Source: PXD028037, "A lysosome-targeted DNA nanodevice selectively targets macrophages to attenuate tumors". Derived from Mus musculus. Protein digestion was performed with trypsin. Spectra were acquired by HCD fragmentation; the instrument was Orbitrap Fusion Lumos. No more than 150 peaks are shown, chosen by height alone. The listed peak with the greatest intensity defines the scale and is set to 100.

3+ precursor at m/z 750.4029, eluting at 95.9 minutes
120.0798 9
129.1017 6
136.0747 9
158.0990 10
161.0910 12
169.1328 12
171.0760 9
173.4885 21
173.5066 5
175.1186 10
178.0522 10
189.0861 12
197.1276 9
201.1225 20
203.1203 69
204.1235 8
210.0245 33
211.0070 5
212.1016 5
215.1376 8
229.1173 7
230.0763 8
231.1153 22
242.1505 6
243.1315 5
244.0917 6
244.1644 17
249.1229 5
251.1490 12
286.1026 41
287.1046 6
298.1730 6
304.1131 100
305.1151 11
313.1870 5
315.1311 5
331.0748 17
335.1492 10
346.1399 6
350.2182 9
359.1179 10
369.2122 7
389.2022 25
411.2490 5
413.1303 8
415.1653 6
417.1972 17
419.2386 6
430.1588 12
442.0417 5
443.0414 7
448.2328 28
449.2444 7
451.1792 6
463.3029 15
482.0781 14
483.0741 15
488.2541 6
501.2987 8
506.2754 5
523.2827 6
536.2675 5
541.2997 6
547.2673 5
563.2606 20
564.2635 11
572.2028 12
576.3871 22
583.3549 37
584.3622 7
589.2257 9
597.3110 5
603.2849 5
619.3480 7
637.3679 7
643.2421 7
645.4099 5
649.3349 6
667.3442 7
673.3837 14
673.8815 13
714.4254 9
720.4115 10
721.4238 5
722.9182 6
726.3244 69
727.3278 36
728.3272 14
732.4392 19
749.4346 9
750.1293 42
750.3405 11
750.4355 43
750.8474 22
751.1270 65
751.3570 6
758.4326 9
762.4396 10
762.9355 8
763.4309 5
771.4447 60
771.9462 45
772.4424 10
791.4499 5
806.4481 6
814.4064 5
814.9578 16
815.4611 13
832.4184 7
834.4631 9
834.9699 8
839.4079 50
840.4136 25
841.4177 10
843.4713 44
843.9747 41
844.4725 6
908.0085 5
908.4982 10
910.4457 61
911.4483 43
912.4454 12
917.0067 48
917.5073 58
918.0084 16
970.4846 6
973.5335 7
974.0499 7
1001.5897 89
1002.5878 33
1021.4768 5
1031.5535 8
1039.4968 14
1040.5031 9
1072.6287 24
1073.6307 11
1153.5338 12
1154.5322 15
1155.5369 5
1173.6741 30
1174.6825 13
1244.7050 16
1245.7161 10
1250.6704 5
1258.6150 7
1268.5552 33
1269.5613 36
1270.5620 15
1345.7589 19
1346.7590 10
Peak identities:
304.1131,b3
1001.5897,y9
771.4447,y15^2
917.5073,y18^2 isotope
917.0067,y18^2
771.9462,y15^2 isotope
843.4713,y17^2
286.1026,b3-H2O
843.9747,y17^2 isotope
583.3549,y5
1002.5878,y9 isotope
1173.6741,y11
389.2022,a4
1072.6287,y10
201.1225,internal-VT
1345.7589,y13
417.1972,b4
244.1644,y2
814.9578,y16^2
918.0084,y18^2 2nd isotope
1244.7050,y12
673.3837,y13^2
1174.6825,y11 isotope
673.8815,y13^2 isotope
815.4611,y16^2 isotope
161.0910,a2
169.1328,internal-PV-CO
189.0861,b2
1073.6307,y10 isotope
305.1151,b3 isotope
720.4115,y6
1346.7590,y13 isotope
1245.7161,y12 isotope
908.4982,y18-NH3^2
762.4396,y15-H2O^2
772.4424,y15^2 2nd isotope
120.0798,immonium F
834.4631,y17-H2O^2
171.0760,b2-H2O
197.1276,internal-PV
501.2987,y9^2
834.9699,y17-H2O^2 isotope
762.9355,y15-H2O^2 isotope
229.1173,internal-DI
973.5335,y19^2
584.3622,y5 isotope
369.2122,internal-PVTA
844.4725,y17^2 2nd isotope
129.1017,y1-H2O
722.9182,y14^2
419.2386,internal-PLAH
806.4481,y16-NH3^2
287.1046,b3-H2O isotope
541.2997,internal-PVTATA
212.1016,internal-PN
908.0085,y18-H2O^2
603.2849,b6-H2O
763.4309,y15-H2O^2 2nd isotope
791.4499,y7
Call: TSDIFGSPVTATAPLAHPNKPK (very high)
PTMs: none; Formula: C101H161N27O31; Calculated monoisotopic mass: 2248.1852 Da; Precursor mass error: +0.8 ppm; Protein match: Jupiter microtubule associated homolog 2 (Jpt2, Q6PGH2); Residues: 91-112; Order not fixed by the main ion series: T1-S2, P14-L15, P18-K20, P21-K22